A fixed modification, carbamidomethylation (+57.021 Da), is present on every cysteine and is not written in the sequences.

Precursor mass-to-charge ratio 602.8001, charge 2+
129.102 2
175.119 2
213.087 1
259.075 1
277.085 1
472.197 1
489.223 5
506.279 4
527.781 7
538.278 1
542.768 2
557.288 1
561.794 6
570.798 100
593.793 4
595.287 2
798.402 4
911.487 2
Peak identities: 175.12 y1 | 213.09 b2-CH4SO | 259.08 b2-H2O | 277.09 b2 | 472.20 y4-NH3 | 489.22 y4 | 506.28 y9-CH4SO(2+) | 538.28 y9(2+) | 570.80 parent-CH4SO(2+) | 593.79 parent-H2O(2+) | 798.40 y7-NH3 | 911.49 y8-NH3
Leading candidate: EM(+15.99)IGRIPCGR
Certainty: fairly confident
Other contenders: none
PTMs: oxidation on M2
Elemental formula: C48H85N17O15S2
Precursor error: +0.3 ppm
Matched intensity: 87%
Backbone bonds with an ion: 4 of 9
Order taken from the database: I3-I6, P7-G9

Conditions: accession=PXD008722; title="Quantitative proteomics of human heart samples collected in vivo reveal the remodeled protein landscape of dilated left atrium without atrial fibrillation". Derived from Homo sapiens. Sample conditions: material: right atrium biopsy; clinical group: mitral valve regurgitation; fraction: 3. Proteolysis was carried out with trypsin. Setup: Q Exactive, HCD.